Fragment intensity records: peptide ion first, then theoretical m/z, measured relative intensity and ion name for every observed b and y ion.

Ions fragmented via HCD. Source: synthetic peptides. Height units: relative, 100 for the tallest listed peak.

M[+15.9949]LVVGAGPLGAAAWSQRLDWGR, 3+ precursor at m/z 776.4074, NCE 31
175.119 [6.5] "y1"
232.140 [1.4] "y2"
261.127 [38.3] "b2"
360.195 [60.3] "b3"
418.220 [26.7] "y3"
459.264 [3.2] "b4"
587.322 [2.0] "b6"
646.331 [1.3] "y5"
737.371 [4.5] "y13(2+)"
842.439 [14.8] "y15(2+)"
870.950 [31.0] "y16(2+)"
906.469 [16.3] "y17(2+)"
934.979 [82.5] "y18(2+)"
984.514 [100.0] "y19(2+)"
1017.522 [2.7] "y8"
1034.048 [30.0] "y20(2+)"
1090.590 [2.7] "y21(2+)"

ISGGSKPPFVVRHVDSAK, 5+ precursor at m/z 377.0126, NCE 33
147.113 [55.4] "y1"
201.123 [15.6] "b2"
218.150 [8.4] "y2"
258.145 [4.8] "b3"
305.182 [36.9] "y3"
406.722 [6.8] "y7(2+)"
418.903 [11.8] "y11(3+)"
420.209 [16.3] "y4"
451.254 [28.2] "y12(3+)"
456.257 [11.6] "y8(2+)"
505.791 [24.1] "y9(2+)"
519.277 [10.1] "y5"
541.970 [5.2] "y15(3+)"
555.302 [7.3] "b16(3+)"
560.978 [17.2] "y16(3+)"
579.325 [20.4] "y10(2+)"
627.851 [57.4] "y11(2+)"
656.336 [11.0] "y6"
676.378 [100.0] "y12(2+)"
911.506 [5.6] "y8"
1157.643 [3.2] "y10"
1254.695 [4.9] "y11"

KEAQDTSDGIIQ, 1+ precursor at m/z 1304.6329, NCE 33
147.076 [3.8] "y1"
258.145 [6.7] "b2"
260.160 [10.1] "y2"
329.182 [7.3] "b3"
457.241 [9.9] "b4"
572.267 [48.6] "b5"
673.315 [20.2] "b6"
760.347 [20.1] "b7"
875.374 [79.3] "b8"
932.396 [29.6] "b9"
1045.480 [100.0] "b10"
1158.564 [55.3] "b11"

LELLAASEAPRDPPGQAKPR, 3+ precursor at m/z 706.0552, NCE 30
175.119 [13.8] "y1"
243.134 [70.2] "b2"
356.218 [40.4] "b3"
425.748 [5.1] "y8(2+)"
469.302 [3.9] "b4"
609.839 [15.1] "y11(2+)"
645.357 [10.1] "y12(2+)"
709.879 [9.6] "y13(2+)"
753.395 [45.0] "y14(2+)"
788.913 [66.8] "y15(2+)"
824.432 [100.0] "y16(2+)"
850.489 [32.2] "y8"
880.974 [49.0] "y17(2+)"
937.516 [55.1] "y18(2+)"
1002.037 [12.3] "y19(2+)"